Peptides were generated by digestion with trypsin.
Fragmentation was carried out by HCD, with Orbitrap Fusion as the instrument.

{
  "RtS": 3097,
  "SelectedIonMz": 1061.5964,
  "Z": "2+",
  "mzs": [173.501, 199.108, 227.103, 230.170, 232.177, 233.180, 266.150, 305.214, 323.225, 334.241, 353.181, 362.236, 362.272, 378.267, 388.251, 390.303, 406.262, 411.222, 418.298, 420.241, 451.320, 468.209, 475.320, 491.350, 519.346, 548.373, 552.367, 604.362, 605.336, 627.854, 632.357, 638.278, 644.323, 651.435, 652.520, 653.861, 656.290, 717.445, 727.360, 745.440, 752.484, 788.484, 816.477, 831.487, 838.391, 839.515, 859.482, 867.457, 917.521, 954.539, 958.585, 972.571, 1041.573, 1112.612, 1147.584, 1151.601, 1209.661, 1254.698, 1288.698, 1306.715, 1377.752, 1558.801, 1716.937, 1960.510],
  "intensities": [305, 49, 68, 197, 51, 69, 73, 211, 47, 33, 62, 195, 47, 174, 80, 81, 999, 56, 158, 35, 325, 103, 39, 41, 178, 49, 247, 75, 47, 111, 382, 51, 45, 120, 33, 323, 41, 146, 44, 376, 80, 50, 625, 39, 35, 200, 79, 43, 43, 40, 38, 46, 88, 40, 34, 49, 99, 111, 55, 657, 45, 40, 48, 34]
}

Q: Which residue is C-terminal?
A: Lysine, symbol K.

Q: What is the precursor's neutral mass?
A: Applying (m/z − 1.00728) × 2 yields 2121.178 Da.

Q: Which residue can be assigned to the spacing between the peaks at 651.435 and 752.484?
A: The step is 101.049; threonine (T) has residue mass 101.048 and matches it.

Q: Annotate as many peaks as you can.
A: 199.108 -> internal PE-CO; 227.103 -> internal PE; 266.150 -> internal APP; 305.214 -> tag ion; 353.181 -> internal PPAS; 378.267 -> a1; 406.262 -> b1; 411.222 -> internal PELA; 451.320 -> y1; 468.209 -> internal PPASD; 475.320 -> a2; 552.367 -> y2; 604.362 -> a3; 605.336 -> y9²⁺; 632.357 -> b3; 651.435 -> y3; 653.861 -> y10²⁺; 717.445 -> a4; 745.440 -> b4; 752.484 -> y4; 788.484 -> a5; 816.477 -> b5; 839.515 -> y5; 954.539 -> y6; 1041.573 -> y7; 1112.612 -> y8; 1209.661 -> y9; 1288.698 -> y10-H2O; 1306.715 -> y10; 1377.752 -> y11; 1716.937 -> y14

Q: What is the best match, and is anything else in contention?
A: [TMTpro]-TPELAPPASDSTVTK[TMTpro] [secure, 99%]

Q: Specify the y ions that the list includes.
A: y1, y2, y3, y4, y5, y6, y7, y8, y9, y10, y11 and y14.

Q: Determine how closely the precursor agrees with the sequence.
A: Theory gives m/z 1061.5980; the error is then -1.5 ppm.